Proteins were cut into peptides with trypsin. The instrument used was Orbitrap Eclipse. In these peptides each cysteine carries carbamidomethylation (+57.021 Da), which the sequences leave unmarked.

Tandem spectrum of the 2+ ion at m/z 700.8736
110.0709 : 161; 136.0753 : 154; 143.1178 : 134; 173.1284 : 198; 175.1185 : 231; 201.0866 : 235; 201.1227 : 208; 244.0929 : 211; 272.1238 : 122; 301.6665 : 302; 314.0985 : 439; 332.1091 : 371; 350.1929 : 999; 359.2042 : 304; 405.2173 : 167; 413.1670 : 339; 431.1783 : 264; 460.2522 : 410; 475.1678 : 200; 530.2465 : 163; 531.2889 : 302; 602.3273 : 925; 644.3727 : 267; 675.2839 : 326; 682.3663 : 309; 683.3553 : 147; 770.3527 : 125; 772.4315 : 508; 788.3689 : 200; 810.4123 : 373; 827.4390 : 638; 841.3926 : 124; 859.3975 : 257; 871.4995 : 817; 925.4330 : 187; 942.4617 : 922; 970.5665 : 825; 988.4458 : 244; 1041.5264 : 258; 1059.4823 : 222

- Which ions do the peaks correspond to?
  175.1185 is y1, 359.2042 is y3, 460.2522 is y4, 531.2889 is y5, 644.3727 is y6, 772.4315 is y7, 871.4995 is y8, 970.5665 is y9, 332.1091 is b3, 431.1783 is b4, 530.2465 is b5, 314.0985 is b3-H2O, 413.1670 is b4-H2O

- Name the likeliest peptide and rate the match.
  DDTVVVQLATPSR 99%
Likely interfering peptide: VTTDEEIAEAVDQPPQTTR, 3+, precursor 700.68. Ions: 201.1227 is b2, 602.3273 is y5, 675.2839 is b6, 788.3689 is b7, 827.4390 is y7, 942.4617 is y8, 988.4458 is b9, 1041.5264 is y9, 1059.4823 is b10